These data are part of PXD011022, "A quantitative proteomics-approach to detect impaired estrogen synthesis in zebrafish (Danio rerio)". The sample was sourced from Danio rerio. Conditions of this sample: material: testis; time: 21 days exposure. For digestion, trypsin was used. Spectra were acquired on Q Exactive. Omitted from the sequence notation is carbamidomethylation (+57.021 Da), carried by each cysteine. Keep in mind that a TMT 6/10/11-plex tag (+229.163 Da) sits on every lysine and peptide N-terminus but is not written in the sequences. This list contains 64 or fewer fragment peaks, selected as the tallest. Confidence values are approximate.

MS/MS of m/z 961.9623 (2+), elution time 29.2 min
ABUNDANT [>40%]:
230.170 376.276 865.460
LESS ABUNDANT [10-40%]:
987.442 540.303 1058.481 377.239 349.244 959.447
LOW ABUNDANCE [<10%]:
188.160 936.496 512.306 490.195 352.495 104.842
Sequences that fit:
1. FYTCGEAPNYDK: good
Mods: only the fixed ones
Theoretical neutral mass: 1921.9286 Da
Explained intensity: 95%
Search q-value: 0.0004
Protein's organism: Danio rerio
Observed mass: 1921.910 Da
Assigned peaks: 230.170 tag ion, 349.244 a1, 376.276 y1, 377.239 b1, 490.195 int. PNYD, 512.306 a2, 540.303 b2, 865.460 y5, 936.496 y6, 959.447 a6, 987.442 b6, 1058.481 b7